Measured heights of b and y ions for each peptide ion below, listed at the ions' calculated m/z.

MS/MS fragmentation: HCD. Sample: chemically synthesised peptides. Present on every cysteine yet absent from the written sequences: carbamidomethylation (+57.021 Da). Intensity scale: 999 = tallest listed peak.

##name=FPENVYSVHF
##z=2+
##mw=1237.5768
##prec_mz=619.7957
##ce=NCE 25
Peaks
166.086: 35 = y(1)
245.128: 95 = b(2)
303.145: 229 = y(2)
374.171: 60 = b(3)
402.214: 25 = y(3)
488.214: 37 = b(4)
489.246: 99 = y(4)
497.735: 9 = y(8)^2
537.256: 320 = b(9)^2
546.261: 999 = y(9)^2
587.282: 71 = b(5)
652.309: 228 = y(5)
750.346: 24 = b(6)
751.377: 70 = y(6)
837.378: 19 = b(7)
865.420: 138 = y(7)
936.446: 91 = b(8)
994.463: 206 = y(8)
1073.505: 14 = b(9)
1091.516: 70 = y(9)

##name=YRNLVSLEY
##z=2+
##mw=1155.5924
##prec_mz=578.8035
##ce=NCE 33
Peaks
182.081: 970 = y(1)
311.124: 99 = y(2)
320.172: 51 = b(2)
323.687: 17 = b(5)^2
367.203: 74 = b(6)^2
423.745: 24 = b(7)^2
424.208: 11 = y(3)
434.215: 88 = b(3)
511.240: 14 = y(4)
547.299: 272 = b(4)
646.367: 644 = b(5)
733.399: 872 = b(6)
846.483: 873 = b(7)
975.526: 999 = b(8)
993.536: 15 = y(8)

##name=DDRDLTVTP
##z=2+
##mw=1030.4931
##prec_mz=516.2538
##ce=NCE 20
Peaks
116.071: 695 = y(1)
217.118: 441 = y(2)
316.187: 34 = y(3)
358.664: 15 = b(6)^2
408.198: 35 = b(7)^2
458.722: 323 = b(8)^2
615.273: 15 = b(5)
716.321: 47 = b(6)
815.389: 579 = b(7)
916.437: 999 = b(8)

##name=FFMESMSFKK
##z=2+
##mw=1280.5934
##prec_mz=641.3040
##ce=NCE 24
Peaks
147.113: 388 = y(1)
295.144: 968 = b(2)
426.185: 115 = b(3)
494.236: 514 = y(8)^2
509.308: 159 = y(4)
567.770: 522 = y(9)^2
640.349: 130 = y(5)
727.381: 376 = y(6)
856.423: 512 = y(7)
987.464: 999 = y(8)

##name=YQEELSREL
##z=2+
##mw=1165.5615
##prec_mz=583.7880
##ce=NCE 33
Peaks
132.102: 12 = y(1)
261.145: 8 = y(2)
292.129: 224 = b(2)
417.246: 39 = y(3)
421.172: 40 = b(3)
502.256: 4 = y(8)^2
504.278: 236 = y(4)
550.214: 13 = b(4)
617.362: 227 = y(5)
746.404: 299 = y(6)
875.447: 999 = y(7)
906.432: 8 = b(7)
1003.505: 92 = y(8)
1035.474: 8 = b(8)

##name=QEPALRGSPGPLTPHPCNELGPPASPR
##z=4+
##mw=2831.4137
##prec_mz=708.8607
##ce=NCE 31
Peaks
175.119: 24 = y(1)
258.108: 171 = b(2)
264.150: 37 = y(5)^2
272.172: 44 = y(2)
312.677: 245 = y(6)^2
341.188: 28 = y(7)^2
359.204: 16 = y(3)
430.241: 37 = y(4)
527.294: 413 = y(5)
613.977: 8 = y(17)^3
624.346: 235 = y(6)
637.316: 8 = b(18)^3
647.814: 240 = y(12)^2
665.335: 56 = y(19)^3
681.368: 394 = y(7)
716.344: 38 = y(13)^2
764.870: 95 = y(14)^2
794.452: 118 = y(8)
815.394: 29 = y(15)^2
826.761: 29 = y(24)^3
839.437: 13 = b(8)
854.424: 37 = b(25)^3
859.111: 999 = y(25)^3
871.936: 12 = y(16)^2
902.126: 60 = y(26)^3
920.462: 61 = y(17)^2
923.495: 29 = y(9)
948.973: 59 = y(18)^2
997.499: 74 = y(19)^2
1019.992: 11 = b(19)^2
1037.537: 49 = y(10)
1069.526: 37 = y(21)^2
1105.045: 21 = b(21)^2
1197.568: 13 = y(11)
1294.621: 135 = y(12)

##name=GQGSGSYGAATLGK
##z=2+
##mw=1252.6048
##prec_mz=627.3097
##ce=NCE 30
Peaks
147.113: 296 = y(1)
186.087: 223 = b(2)
204.134: 526 = y(2)
243.109: 226 = b(3)
317.218: 393 = y(3)
330.141: 119 = b(4)
418.266: 279 = y(4)
434.232: 76 = y(9)^2
489.303: 309 = y(5)
560.340: 141 = y(6)
598.799: 63 = y(13)^2
617.362: 999 = y(7)
780.425: 756 = y(8)
867.457: 375 = y(9)
924.479: 773 = y(10)
937.401: 64 = b(11)
1011.511: 361 = y(11)
1068.532: 181 = y(12)

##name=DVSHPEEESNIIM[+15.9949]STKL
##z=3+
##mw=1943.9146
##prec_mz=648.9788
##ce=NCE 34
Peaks
132.102: 999 = y(1)
215.103: 277 = b(2)
260.197: 669 = y(2)
361.245: 120 = y(3)
439.194: 396 = b(4)
448.277: 405 = y(4)
595.312: 829 = y(5)
708.396: 811 = y(6)
794.332: 276 = b(7)
821.480: 134 = y(7)
923.374: 278 = b(8)
1010.406: 152 = b(9)
1124.449: 526 = b(10)
1237.533: 172 = b(11)

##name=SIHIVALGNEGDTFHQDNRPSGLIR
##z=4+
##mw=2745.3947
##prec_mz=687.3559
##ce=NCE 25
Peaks
175.119: 44 = y(1)
201.123: 44 = b(2)
338.182: 920 = b(3)
367.732: 10 = b(7)^2
431.565: 75 = y(11)^3
451.266: 579 = b(4)
453.264: 62 = b(9)^2
456.772: 999 = y(8)^2
480.588: 27 = y(12)^3
514.271: 156 = y(13)^3
517.785: 55 = b(10)^2
546.296: 14 = b(11)^2
550.335: 292 = b(5)
552.613: 25 = y(14)^3
571.620: 180 = y(15)^3
578.315: 152 = y(10)^2
603.809: 14 = b(12)^2
614.634: 94 = y(16)^3
621.372: 288 = b(6)
642.393: 39 = y(6)
646.845: 270 = y(11)^2
652.649: 201 = y(17)^3
654.333: 47 = b(13)^2
671.656: 716 = y(18)^3
702.344: 43 = b(19)^3
709.351: 535 = y(19)^3
720.379: 140 = y(12)^2
733.030: 694 = y(20)^3
734.456: 202 = b(7)
766.052: 804 = y(21)^3
770.903: 168 = y(13)^2
791.477: 66 = b(8)
796.397: 49 = b(15)^2
803.747: 284 = y(22)^3
820.407: 12 = b(23)^3
828.416: 93 = y(14)^2
849.433: 91 = y(23)^3
856.927: 360 = y(15)^2
905.520: 46 = b(9)
917.940: 162 = b(17)^2
921.448: 94 = y(16)^2
978.470: 43 = y(17)^2
1006.980: 155 = y(18)^2
1034.563: 27 = b(10)
1063.522: 45 = y(19)^2
1099.041: 63 = y(20)^2
1148.575: 18 = y(21)^2
1206.611: 22 = b(12)

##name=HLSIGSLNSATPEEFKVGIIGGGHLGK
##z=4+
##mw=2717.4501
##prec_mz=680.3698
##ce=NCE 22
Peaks
147.113: 18 = y(1)
204.134: 12 = y(2)
251.150: 50 = b(2)
284.664: 8 = y(6)^2
298.164: 9 = b(6)^2
313.174: 19 = y(7)^2
338.182: 12 = b(3)
354.706: 36 = b(7)^2
369.716: 61 = y(8)^2
411.727: 52 = b(8)^2
426.259: 7 = y(9)^2
451.266: 23 = b(4)
454.769: 8 = y(10)^2
455.243: 200 = b(9)^2
490.762: 121 = b(10)^2
508.288: 25 = b(5)
541.285: 365 = b(11)^2
546.638: 529 = y(16)^3
568.320: 25 = y(6)
571.293: 7 = b(16)^3
580.321: 180 = y(17)^3
595.320: 91 = b(6)
604.000: 19 = y(18)^3
623.323: 24 = b(18)^3
625.342: 132 = y(7)
633.011: 22 = y(19)^3
641.885: 24 = y(13)^2
654.333: 24 = b(13)^2
671.025: 59 = y(20)^3
706.406: 13 = y(14)^2
708.404: 113 = b(7)
738.426: 41 = y(8)
770.928: 22 = y(15)^2
794.432: 14 = y(24)^3
819.454: 999 = y(16)^2
822.447: 64 = b(8)
823.443: 38 = y(25)^3
869.978: 279 = y(17)^2
905.497: 91 = y(18)^2
909.479: 33 = b(9)
934.481: 31 = b(18)^2
949.013: 102 = y(19)^2
980.516: 80 = b(10)
991.023: 30 = b(19)^2
1006.034: 50 = y(20)^2
1081.564: 90 = b(11)

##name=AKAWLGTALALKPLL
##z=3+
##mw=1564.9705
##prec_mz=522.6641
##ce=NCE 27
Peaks
132.102: 228 = y(1)
200.139: 70 = b(2)
245.186: 36 = y(2)
271.176: 20 = b(3)
292.213: 44 = y(5)^2
314.184: 11 = b(6)^2
327.731: 111 = y(6)^2
342.239: 684 = y(3)
364.708: 60 = b(7)^2
384.273: 151 = y(7)^2
400.227: 87 = b(8)^2
419.792: 17 = y(8)^2
456.769: 53 = b(9)^2
457.256: 65 = b(4)
470.334: 390 = y(4)
492.287: 19 = b(10)^2
570.340: 101 = b(5)
583.418: 678 = y(5)
627.361: 75 = b(6)
654.455: 999 = y(6)
661.403: 43 = b(13)^2
717.945: 99 = b(14)^2
728.409: 192 = b(7)
767.539: 301 = y(7)
799.446: 675 = b(8)
838.576: 60 = y(8)
912.530: 167 = b(9)
983.567: 75 = b(10)
1096.651: 49 = b(11)

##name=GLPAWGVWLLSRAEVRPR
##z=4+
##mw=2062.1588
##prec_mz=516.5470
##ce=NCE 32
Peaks
171.113: 143 = b(2)
175.119: 44 = y(1)
264.174: 408 = y(4)^2
268.166: 33 = b(3)
272.172: 35 = y(2)
461.605: 53 = y(11)^3
485.781: 39 = y(8)^2
494.628: 97 = y(12)^3
513.635: 374 = y(13)^3
527.341: 31 = y(4)
542.323: 84 = y(9)^2
575.662: 999 = y(14)^3
598.865: 71 = y(10)^2
599.341: 756 = y(15)^3
631.692: 750 = y(16)^3
691.904: 347 = y(11)^2
741.439: 79 = y(12)^2
769.949: 422 = y(13)^2
862.989: 385 = y(14)^2
898.508: 177 = y(15)^2